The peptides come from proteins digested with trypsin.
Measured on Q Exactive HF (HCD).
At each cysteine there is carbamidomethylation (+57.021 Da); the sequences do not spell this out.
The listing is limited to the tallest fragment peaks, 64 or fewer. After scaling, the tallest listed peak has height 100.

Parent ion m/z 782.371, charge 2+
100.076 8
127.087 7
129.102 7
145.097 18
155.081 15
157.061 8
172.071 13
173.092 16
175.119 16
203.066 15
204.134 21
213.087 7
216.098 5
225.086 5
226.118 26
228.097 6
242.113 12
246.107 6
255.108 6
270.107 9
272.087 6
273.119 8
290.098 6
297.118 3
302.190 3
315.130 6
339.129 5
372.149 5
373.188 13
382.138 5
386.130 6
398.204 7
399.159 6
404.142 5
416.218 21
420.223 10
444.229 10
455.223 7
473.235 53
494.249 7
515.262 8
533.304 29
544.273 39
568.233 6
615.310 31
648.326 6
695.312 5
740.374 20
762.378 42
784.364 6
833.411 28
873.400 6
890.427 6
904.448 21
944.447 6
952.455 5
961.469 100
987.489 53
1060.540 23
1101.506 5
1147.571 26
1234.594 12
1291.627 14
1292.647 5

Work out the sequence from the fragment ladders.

Precursor at m/z 782.371 and 2+, hence neutral mass 1562.727 Da.

Starting from water plus a proton (19.018), the y series reads from the C-terminus:
y1 175.119: +156.101 = R
y ion 420.223: +245.104 = residues not identified by this step
y ion 533.304: +113.081 = L/I
y ion 648.326: +115.022 = D
y ion 762.378: +114.052 = N
y ion 833.411: +71.033 = A
y ion 904.448: +71.037 = A
y ion 961.469: +57.021 = G
y ion 1060.540: +99.071 = V
y ion 1147.571: +87.031 = S
y ion 1234.594: +87.023 = S
y ion 1291.627: +57.033 = G
What is left from the last y ion to MH+: 272.11 = residues not identified by this step

b ladder (N-terminus first), start = proton (1.007):
b2 172.071: +171.064 = a gap that may be G + N (this step gives no order)
b3 273.119: +101.048 = T

Partial sequence: (171.064 Da)TGSSVGAANDL(245.104 Da)R. Mass does not tell L from I, so L stands for either.

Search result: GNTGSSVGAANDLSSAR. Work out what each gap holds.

171.064 Da is GN, whose residues add up to 171.064.
245.104 Da is SSA, whose residues add up to 245.101.
Calculated mass 1562.728 Da; observed 1562.727 Da.

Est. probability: 0.99
Fragment assignments:
b2	172.071
y1	175.119
internal-NT	216.098
internal-TGS-H2O	228.097
internal-TGS	246.107
b3-H2O	255.108
b3	273.119
internal-AAND	372.149
b5-H2O	399.159
y4	420.223
y5	533.304
y6	648.326
y7	762.378
b10-H2O	784.364
y8	833.411
y9	904.448
y10-NH3	944.447
y10	961.469
y11	1060.540
y12	1147.571
y13	1234.594
y14	1291.627